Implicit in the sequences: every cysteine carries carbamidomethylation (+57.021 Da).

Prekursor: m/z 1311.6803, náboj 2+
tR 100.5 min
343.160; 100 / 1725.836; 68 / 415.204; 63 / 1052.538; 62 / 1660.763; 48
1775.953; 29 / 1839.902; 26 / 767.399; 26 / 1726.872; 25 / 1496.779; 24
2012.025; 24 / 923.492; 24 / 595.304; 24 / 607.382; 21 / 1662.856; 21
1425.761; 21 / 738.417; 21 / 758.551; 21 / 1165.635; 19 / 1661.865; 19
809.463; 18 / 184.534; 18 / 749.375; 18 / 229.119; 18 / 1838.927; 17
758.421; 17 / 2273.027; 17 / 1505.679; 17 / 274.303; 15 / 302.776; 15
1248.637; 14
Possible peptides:
#1 VENVGLTAINDALM[Oxidation]IENAMYAILK, very strong, 99%
Molecular formula: C115H192N28O37S2; Precursor mass error: +0.6 ppm; Intensity explained: 53%; Bonds covered: 12 of 23; Protein's organism: Drosophila melanogaster; Order not fixed by the main ion series: V1-E2, V4-A8, N10-D11, L13-M14, Y20-K24
Peak annotations: 343.16 is b3 | 1725.84 is y15 | 1052.54 is y9 | 767.40 is b8-17 | 1496.78 is y13 | 923.49 is y8 | 595.30 is b6-17 | 607.38 is y5 | 1425.76 is y12 | 738.42 is y6 | 1165.64 is y10 | 809.46 is y7 | 229.12 is b2 | 1838.93 is y16

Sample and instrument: Sample source (organism): Drosophila melanogaster. Enzyme: trypsin. Instrument: Q Exactive HF, HCD.